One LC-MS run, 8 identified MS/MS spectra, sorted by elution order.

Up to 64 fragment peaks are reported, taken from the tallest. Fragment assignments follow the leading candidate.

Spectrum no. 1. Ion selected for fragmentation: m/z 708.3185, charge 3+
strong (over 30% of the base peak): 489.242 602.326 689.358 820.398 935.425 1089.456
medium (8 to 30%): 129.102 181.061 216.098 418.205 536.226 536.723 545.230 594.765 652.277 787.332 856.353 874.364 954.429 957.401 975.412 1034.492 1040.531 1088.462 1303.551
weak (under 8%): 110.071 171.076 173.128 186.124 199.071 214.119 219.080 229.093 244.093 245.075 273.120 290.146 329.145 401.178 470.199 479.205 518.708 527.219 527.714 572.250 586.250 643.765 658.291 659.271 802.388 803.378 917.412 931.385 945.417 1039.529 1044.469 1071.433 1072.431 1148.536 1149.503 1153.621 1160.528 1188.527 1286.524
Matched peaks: [(290.15, "y2"), (418.21, "y3"), (489.24, "y4"), (602.33, "y5"), (689.36, "y6"), (820.40, "y7"), (935.43, "y8"), (1034.49, "y9"), (1148.54, "y10"), (954.43, "y17(2+)"), (216.10, "b2"), (273.12, "b3"), (658.29, "b6"), (787.33, "b7"), (874.36, "b8"), (975.41, "b9"), (1089.46, "b10"), (545.23, "b10(2+)"), (1188.53, "b11"), (594.77, "b11(2+)"), (1303.55, "b12"), (652.28, "b12(2+)"), (917.41, "b17(2+)"), (401.18, "y3-NH3"), (802.39, "y7-H2O"), (803.38, "y7-NH3"), (945.42, "y17-H2O(2+)"), (199.07, "b2-NH3"), (856.35, "b8-H2O"), (957.40, "b9-H2O"), (479.21, "b9-H2O(2+)"), (1072.43, "b10-NH3"), (536.23, "b10-H2O(2+)"), (536.72, "b10-NH3(2+)"), (586.25, "b11-NH3(2+)"), (1286.52, "b12-NH3"), (643.77, "b12-NH3(2+)"), (1160.53, "a11"), (186.12, "int. NV-CO"), (214.12, "int. NV"), (219.08, "int. MS"), (245.08, "int. DE"), (329.15, "int. NVD")]
Top hit: SQGNRDESTNVDMSLAQRD
Estimated probability: 0.99
Modifications: none
Matched intensity: 86%
Protein: Annexin A11 (ANXA11, P50995)
Location: 342-360
Taxon: Homo sapiens

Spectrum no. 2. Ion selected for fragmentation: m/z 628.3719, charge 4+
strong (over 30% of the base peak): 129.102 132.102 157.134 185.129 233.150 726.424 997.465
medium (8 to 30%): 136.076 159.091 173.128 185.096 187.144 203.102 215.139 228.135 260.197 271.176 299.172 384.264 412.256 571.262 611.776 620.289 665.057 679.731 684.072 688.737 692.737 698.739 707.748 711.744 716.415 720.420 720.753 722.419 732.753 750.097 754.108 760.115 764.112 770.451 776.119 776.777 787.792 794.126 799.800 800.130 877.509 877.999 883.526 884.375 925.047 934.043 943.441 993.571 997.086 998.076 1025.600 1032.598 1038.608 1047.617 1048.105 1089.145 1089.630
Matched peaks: [(132.10, "y1"), (233.15, "y2"), (993.57, "y18(2+)"), (776.12, "y22(3+)"), (799.80, "y23(3+)"), (185.13, "b2"), (299.17, "b4"), (412.26, "b5"), (1089.15, "b21(2+)"), (726.42, "b21(3+)"), (760.12, "b22(3+)"), (215.14, "y2-H2O"), (157.13, "a2"), (271.18, "a4"), (384.26, "a5"), (228.14, "int. GGI"), (800.13, "y23(3+) isotope")]
Top hit: LAGGIIGVKGAKIKELRENTQTTI
Estimated probability: 0.90
Modifications: none
Matched intensity: 40%
Protein: Heterogeneous nuclear ribonucleoprotein K (HNRNPK, P61978)
Location: 155-178
Taxon: Homo sapiens

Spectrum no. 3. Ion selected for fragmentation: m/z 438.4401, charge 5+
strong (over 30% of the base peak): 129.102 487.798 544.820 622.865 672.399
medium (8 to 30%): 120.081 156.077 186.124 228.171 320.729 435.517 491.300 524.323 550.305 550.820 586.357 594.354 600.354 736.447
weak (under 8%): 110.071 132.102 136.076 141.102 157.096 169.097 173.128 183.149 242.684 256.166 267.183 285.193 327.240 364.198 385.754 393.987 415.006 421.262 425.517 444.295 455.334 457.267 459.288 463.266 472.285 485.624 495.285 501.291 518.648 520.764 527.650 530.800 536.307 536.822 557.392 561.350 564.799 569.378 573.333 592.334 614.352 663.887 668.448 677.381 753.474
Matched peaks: [(156.08, "y1"), (564.80, "y10(2+)"), (364.20, "b3"), (463.27, "b4"), (457.27, "b9(2+)"), (530.80, "b10(2+)"), (520.76, "y9-NH3(2+)"), (110.07, "immonium H"), (120.08, "immonium F")]
Top hit: [+42.0106]-ALHVPKAPGFAQM[+15.9949]LKEGAKH
Estimated probability: 0.90
Modifications: acetylation on the N-terminus and oxidation on M13
Matched intensity: 7%
Protein: T-complex protein 1 subunit theta (CCT8, P50990)
Location: 2-21
Taxon: Homo sapiens

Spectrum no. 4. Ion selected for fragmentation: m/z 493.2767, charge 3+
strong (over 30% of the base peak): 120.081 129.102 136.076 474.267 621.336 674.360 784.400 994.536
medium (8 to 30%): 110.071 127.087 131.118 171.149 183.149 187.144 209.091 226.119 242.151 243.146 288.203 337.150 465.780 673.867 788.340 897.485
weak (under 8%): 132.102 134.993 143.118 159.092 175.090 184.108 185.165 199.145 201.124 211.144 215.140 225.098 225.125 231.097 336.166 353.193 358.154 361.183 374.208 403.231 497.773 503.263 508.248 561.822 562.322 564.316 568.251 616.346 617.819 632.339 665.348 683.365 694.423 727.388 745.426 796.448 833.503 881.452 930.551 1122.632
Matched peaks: [(132.10, "y1"), (288.20, "y2"), (403.23, "y3"), (474.27, "y4"), (621.34, "y5"), (784.40, "y6"), (897.49, "y7"), (994.54, "y8"), (497.77, "y8(2+)"), (1122.63, "y9"), (561.82, "y9(2+)"), (242.15, "b2"), (694.42, "b6"), (673.87, "b11(2+)"), (674.36, "y11-NH3(2+)"), (225.13, "b2-NH3"), (564.32, "b5-NH3"), (665.35, "b11-NH3(2+)"), (183.15, "int. PL-CO"), (211.14, "int. PL"), (243.15, "int. NK"), (374.21, "int. PLY"), (120.08, "immonium F"), (136.08, "immonium Y"), (562.32, "y9(2+) isotope")]
Top hit: IQNKPLYFADRL
Estimated probability: 0.99
Modifications: none
Matched intensity: 55%
Protein: Annexin A2 (ANXA2, P07355)
Location: 263-274
Taxon: Homo sapiens

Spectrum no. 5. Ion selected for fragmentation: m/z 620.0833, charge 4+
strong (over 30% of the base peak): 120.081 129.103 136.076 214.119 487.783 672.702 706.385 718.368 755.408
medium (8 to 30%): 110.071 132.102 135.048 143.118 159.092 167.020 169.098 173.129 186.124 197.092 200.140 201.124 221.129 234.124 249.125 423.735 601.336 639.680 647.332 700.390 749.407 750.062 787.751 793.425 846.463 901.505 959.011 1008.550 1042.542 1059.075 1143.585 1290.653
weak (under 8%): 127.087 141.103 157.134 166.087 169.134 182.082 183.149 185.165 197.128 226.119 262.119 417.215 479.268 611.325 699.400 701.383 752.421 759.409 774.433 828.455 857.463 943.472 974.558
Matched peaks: [(647.33, "y5"), (718.37, "y6"), (846.46, "y7"), (423.74, "y7(2+)"), (974.56, "y8"), (487.78, "y8(2+)"), (901.51, "y15(2+)"), (601.34, "y15(3+)"), (959.01, "y16(2+)"), (639.68, "y16(3+)"), (1008.55, "y17(2+)"), (672.70, "y17(3+)"), (1059.08, "y18(2+)"), (706.39, "y18(3+)"), (755.41, "y19(3+)"), (793.43, "y20(3+)"), (214.12, "b2"), (479.27, "y8-NH3(2+)"), (197.09, "b2-NH3"), (186.12, "a2"), (173.13, "int. TV-CO"), (200.14, "int. KA"), (201.12, "int. TV"), (221.13, "int. FT-CO"), (234.12, "int. NF-CO"), (249.13, "int. FT"), (262.12, "int. NF"), (120.08, "immonium F")]
Top hit: VNFTVDQIRAIMDKKANIRNM
Estimated probability: 0.99
Modifications: none
Matched intensity: 59%
Protein: Elongation factor 2 (EEF2, P13639)
Location: 2-22
Taxon: Homo sapiens

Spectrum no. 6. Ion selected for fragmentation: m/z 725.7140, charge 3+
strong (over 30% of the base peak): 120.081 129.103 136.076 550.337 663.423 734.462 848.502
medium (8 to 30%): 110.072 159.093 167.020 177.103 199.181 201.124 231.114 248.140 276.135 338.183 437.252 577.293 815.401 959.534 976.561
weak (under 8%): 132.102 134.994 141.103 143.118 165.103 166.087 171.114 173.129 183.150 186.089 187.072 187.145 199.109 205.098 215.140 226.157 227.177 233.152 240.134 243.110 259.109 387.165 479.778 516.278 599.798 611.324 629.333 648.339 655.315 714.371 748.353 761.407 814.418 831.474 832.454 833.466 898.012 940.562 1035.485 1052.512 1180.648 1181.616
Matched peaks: [(338.18, "y2"), (437.25, "y3"), (550.34, "y4"), (663.42, "y5"), (734.46, "y6"), (848.50, "y7"), (976.56, "y8"), (1180.65, "y10"), (276.14, "b2"), (1052.51, "b9"), (831.47, "y7-NH3"), (959.53, "y8-NH3"), (259.11, "b2-NH3"), (387.17, "b3-H2O"), (629.33, "b5-NH3"), (814.42, "b7-H2O"), (815.40, "b7-NH3"), (1035.49, "b9-NH3"), (655.32, "b11-H2O(2+)"), (748.35, "b13-NH3(2+)"), (248.14, "a2"), (143.12, "int. LG-CO"), (171.11, "int. LG"), (177.10, "int. GF-CO"), (186.09, "int. NA"), (187.07, "int. GE"), (199.18, "int. LI-CO"), (205.10, "int. GF"), (227.18, "int. LI"), (243.11, "int. QN"), (120.08, "immonium F"), (136.08, "immonium Y")]
Top hit: QFEKLGEYGFQNALIVRY
Estimated probability: 0.99
Modifications: none
Matched intensity: 67%
Protein: Albumin (ALB, P02769)
Location: 417-434
Taxon: Bos taurus

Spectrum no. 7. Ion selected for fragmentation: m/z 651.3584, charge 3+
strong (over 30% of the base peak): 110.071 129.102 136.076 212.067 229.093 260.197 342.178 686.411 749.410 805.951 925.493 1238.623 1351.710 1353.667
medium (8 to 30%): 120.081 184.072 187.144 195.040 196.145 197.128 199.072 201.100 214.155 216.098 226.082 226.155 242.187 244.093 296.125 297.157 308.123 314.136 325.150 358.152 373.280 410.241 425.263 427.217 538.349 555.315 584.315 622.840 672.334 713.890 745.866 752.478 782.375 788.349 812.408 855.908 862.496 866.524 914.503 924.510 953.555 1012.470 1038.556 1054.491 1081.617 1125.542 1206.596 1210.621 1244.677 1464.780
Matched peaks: [(260.20, "y2"), (373.28, "y3"), (187.14, "y3(2+)"), (686.41, "y6"), (914.50, "y8"), (713.89, "y13(2+)"), (749.41, "y14(2+)"), (805.95, "y15(2+)"), (862.50, "y16(2+)"), (229.09, "b2"), (342.18, "b3"), (242.19, "y2-H2O"), (212.07, "b2-NH3"), (325.15, "b3-NH3"), (201.10, "a2"), (296.13, "int. PSE-H2O"), (314.14, "int. PSE"), (427.22, "int. PSEL"), (555.32, "int. PSELK")]
Top hit: NNLLAGLRGEPMPSELKL
Estimated probability: 0.90
Modifications: none
Matched intensity: 37%
Protein: Glyoxylate reductase/hydroxypyruvate reductase (GRHPR, Q9UBQ7)
Location: 311-328
Taxon: Homo sapiens
Likely interfering peptide: QLPKFQDGDLTLYQSNTILRHL, 4+, precursor 650.85. Ions: y3 425.26, y4 538.35, y6 752.48, y7 866.52, y8 953.56, y9 1081.62, y10 1244.68

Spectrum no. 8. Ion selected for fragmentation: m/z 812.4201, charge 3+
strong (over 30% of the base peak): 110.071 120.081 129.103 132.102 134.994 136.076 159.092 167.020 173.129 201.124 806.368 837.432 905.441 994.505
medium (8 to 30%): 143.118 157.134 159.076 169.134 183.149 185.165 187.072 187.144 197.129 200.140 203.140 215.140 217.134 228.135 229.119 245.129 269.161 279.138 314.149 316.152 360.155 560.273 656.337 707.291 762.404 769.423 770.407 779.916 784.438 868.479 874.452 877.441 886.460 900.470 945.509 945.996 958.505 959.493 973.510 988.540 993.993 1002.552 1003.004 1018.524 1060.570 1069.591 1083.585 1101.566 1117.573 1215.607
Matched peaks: [(132.10, "y1"), (203.14, "y2"), (762.40, "y7"), (877.44, "y8"), (806.37, "b8"), (905.44, "b9"), (1018.52, "b10"), (779.92, "b15(2+)"), (837.43, "b16(2+)"), (959.49, "b18(2+)"), (1003.00, "b19(2+)"), (958.51, "y18-NH3(2+)"), (993.99, "b19-H2O(2+)"), (994.51, "b19-NH3(2+)"), (316.15, "int. SLD"), (360.16, "int. DPF"), (560.27, "int. PFSLD"), (120.08, "immonium F")]
Top hit: GDSDKGFVVINQKGIDPFSLDAL
Estimated probability: 0.90
Modifications: none
Matched intensity: 36%
Protein: T-complex protein 1 subunit zeta (CCT6A, P40227)
Location: 283-305
Taxon: Homo sapiens

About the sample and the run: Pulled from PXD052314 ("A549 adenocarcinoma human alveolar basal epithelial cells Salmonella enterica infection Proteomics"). Species listed for the study: Escherichia coli and Homo sapiens. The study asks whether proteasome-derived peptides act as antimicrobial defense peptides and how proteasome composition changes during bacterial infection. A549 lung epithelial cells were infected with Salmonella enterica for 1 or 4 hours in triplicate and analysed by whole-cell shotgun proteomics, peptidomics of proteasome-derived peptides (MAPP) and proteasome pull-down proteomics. Sample details: strain: A549; material: cells. Was there a digestion step? No, the peptides were measured without protease treatment. Instrument used: Orbitrap Exploris 480. Fragmentation used: HCD.